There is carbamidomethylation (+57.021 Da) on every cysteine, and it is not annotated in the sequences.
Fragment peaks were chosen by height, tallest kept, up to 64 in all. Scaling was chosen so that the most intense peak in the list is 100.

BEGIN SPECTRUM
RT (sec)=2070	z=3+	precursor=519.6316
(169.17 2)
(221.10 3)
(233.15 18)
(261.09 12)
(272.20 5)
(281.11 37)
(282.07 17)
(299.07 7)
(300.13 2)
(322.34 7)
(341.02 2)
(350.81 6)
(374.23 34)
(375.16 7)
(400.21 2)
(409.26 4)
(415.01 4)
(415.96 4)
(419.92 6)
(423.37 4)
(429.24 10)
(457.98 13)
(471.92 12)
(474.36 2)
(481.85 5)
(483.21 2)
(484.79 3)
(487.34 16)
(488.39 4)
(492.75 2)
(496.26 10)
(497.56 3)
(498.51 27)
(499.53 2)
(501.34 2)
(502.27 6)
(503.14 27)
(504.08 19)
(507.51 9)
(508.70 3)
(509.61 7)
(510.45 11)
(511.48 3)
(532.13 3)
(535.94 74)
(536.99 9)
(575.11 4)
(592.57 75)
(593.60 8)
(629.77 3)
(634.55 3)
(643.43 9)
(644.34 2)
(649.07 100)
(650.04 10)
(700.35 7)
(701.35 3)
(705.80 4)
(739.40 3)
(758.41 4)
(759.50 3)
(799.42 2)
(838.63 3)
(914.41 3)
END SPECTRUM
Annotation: y9++ at 423.37, y10++ +P at 471.92, y11++ +A at 507.51, y12++ +G at 535.94, y14++ +LL at 649.07, b2 +M[Oxidation]I at 261.09, b4 +LL at 487.34, y6-NH3 at 643.43, y11-H2O++ at 498.51, a2 at 233.15, y3 or b3 at 374.23, y13++ or b13++ at 592.57, b4 isotope at 488.39, y6-NH3 isotope at 644.34
Assignment: M[Oxidation]ILLGAPGAGKGTQAR
Posterior probability: 0.99
Other candidates: none
PTMs: oxidation on M1; Precursor error: +14.4 ppm; Intensity explained: 56%; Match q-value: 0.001; Order not shown by the fragments: M1-I2, G8-R16

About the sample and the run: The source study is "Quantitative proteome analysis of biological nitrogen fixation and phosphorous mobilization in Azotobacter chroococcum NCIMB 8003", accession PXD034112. Experimental condition: organism: Azotobacter chroococcum; strain: NCIMB 8003; material: cells. The proteins underwent trypsin digestion. Precursors were fragmented using CID; instrument: Orbitrap Fusion. Fragments were measured at unit resolution, so match them within 0.5 m/z.